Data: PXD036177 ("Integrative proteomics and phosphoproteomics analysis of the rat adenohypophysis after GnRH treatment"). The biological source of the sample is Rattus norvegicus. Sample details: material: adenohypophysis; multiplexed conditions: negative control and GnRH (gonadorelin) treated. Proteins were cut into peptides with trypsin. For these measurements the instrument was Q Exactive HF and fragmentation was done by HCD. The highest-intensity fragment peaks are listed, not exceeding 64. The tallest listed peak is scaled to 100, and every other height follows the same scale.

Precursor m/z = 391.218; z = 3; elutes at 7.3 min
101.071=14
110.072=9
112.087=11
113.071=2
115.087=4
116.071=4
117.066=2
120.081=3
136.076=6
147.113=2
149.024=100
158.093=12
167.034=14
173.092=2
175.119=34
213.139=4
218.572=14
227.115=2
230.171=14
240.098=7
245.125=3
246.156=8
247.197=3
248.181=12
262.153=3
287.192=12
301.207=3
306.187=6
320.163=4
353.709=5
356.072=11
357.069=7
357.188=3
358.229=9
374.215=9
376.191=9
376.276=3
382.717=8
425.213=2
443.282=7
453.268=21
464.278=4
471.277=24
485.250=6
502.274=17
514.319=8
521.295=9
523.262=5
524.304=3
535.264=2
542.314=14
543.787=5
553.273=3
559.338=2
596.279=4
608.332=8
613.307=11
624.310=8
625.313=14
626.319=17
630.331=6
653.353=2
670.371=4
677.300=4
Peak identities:
ion	m/z
y1	175.119
y2	246.156
y3	374.215
y4	502.274
y5	630.331
b1	287.192
b3	471.277
b4	542.314
b5	670.371
y1-NH3	158.093
y3-NH3	357.188
y4-NH3	485.250
y5-NH3	613.307
b3-H2O	453.268
b4-H2O	524.304
a3	443.282
a4	514.319
Imm-Q	101.071
Imm-R-NH3	112.087
tag ion	230.171
Peptide: [TMT6plex]-GPSAQQQAR
Est. probability: 99%
Chemical formula: C45[13C]4H83N16[15N]O16; Theoretical neutral mass: 1170.6308 Da; Bond coverage: 7 of 8; Source protein: Chromogranin-A (Chga, P10354)